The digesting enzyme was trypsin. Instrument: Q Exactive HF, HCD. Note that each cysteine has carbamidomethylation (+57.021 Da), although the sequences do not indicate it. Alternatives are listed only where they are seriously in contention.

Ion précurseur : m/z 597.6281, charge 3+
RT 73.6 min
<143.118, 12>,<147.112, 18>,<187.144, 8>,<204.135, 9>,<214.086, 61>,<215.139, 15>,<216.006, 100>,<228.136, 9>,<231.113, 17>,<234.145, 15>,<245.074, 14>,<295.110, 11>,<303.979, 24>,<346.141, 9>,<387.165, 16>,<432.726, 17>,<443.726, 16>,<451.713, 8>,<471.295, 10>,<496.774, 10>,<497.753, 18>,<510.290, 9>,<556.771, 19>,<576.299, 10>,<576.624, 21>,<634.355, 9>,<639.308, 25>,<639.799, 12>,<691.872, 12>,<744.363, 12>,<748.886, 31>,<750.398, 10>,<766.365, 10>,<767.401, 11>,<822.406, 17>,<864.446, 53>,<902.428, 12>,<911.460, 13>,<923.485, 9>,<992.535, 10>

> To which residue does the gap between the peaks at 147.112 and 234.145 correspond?
Between the peaks lies a gap of 87.033, matching serine (S), for which the residue mass is 87.032.

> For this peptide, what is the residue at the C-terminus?
Lysine [K].

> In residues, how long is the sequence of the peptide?
Residues: 14.

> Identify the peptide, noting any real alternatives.
FM[+15.9949]DELFKPQELYSK, very strong

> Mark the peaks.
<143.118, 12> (?),<147.112, 18> (y_1),<187.144, 8> (?),<204.135, 9> (?),<214.086, 61> (?),<215.139, 15> (?),<216.006, 100> (?),<228.136, 9> (?),<231.113, 17> (b_2-CH4SO),<234.145, 15> (y_2),<245.074, 14> (?),<295.110, 11> (b_2),<303.979, 24> (?),<346.141, 9> (b_3-CH4SO),<387.165, 16> (?),<432.726, 17> (y_7^2),<443.726, 16> (?),<451.713, 8> (?),<471.295, 10> (?),<496.774, 10> (y_8^2),<497.753, 18> (?),<510.290, 9> (y_4),<556.771, 19> (?),<576.299, 10> (?),<576.624, 21> (?),<634.355, 9> (?),<639.308, 25> (?),<639.799, 12> (?),<691.872, 12> (?),<744.363, 12> (?),<748.886, 31> (y_12^2),<750.398, 10> (?),<766.365, 10> (?),<767.401, 11> (y_6),<822.406, 17> (y_13^2),<864.446, 53> (y_7),<902.428, 12> (?),<911.460, 13> (?),<923.485, 9> (?),<992.535, 10> (y_8)

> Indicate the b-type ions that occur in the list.
b2.

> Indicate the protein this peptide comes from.
Protein OSCP1 (OSCP1, Q29S00), residues 51 to 64.

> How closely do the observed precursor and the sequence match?
The error is +1.6 ppm relative to the theoretical m/z of 597.6272.